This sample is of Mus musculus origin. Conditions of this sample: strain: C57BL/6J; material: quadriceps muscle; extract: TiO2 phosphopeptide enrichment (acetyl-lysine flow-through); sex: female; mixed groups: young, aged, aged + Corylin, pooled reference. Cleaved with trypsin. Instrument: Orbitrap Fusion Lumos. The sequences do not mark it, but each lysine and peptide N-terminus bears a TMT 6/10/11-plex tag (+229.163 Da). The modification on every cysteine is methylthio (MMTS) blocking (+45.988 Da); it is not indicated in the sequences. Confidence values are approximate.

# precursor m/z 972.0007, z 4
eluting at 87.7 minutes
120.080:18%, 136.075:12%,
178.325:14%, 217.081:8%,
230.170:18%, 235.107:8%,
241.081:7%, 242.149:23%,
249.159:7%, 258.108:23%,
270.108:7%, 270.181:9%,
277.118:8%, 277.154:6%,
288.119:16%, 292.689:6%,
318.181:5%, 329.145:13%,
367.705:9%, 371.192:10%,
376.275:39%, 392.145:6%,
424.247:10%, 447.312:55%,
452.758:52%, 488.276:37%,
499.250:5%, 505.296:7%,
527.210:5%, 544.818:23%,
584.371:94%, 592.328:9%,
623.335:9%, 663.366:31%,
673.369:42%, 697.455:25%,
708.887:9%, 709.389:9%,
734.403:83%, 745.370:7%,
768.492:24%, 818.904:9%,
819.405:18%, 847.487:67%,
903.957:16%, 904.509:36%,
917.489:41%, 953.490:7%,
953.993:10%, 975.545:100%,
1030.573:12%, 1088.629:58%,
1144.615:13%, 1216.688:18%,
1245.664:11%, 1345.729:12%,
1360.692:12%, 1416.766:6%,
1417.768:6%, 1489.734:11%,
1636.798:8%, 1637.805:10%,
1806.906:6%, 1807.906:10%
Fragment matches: F immonium (120.080), Y immonium (136.075), internal SE (217.081), whole tag (230.170), internal AY (235.107), internal LQ (242.149), internal YL-CO (249.159), internal QE (258.108), internal EAS-H2O (270.108), internal LVG (270.181), internal FE (277.118), internal YL (277.154), internal EAS (288.119), y3++ (292.689), internal GLF (318.181), internal QEA (329.145), internal LQE (371.192), y1 (376.275), internal FED (392.145), y2 (447.312), b2 (505.296), y3 (584.371), b3 (592.328), y9++ (623.335), b4 (663.366), y4 (697.455), b5 (734.403), y11++ (745.370), y5 (768.492), y12++ (818.904), b6 (847.487), y14++ (903.957), b7 (904.509), y6 (917.489), y15++ (953.490), y15++ isotope (953.993), b8 (975.545), y7 (1030.573), b9 (1088.629), y8 (1144.615), b10 (1216.688), y9 (1245.664), b11 (1345.729), y10 (1360.692), b12 (1416.766), b12 isotope (1417.768), y11 (1489.734), y12 (1636.798), y12 isotope (1637.805), y14 (1806.906), y14 isotope (1807.906)
Peptide: FQSAAIGALQEASEAYLVGLFEDTNLCAIHAK 0.99
Share of listed intensity explained: 82% | Backbone bonds with an ion: 25 of 31 | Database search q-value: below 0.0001 | Neutral mass: 3883.974 Da | Residues whose order the peaks leave open: F1-Q2, S13-L17, G19-L20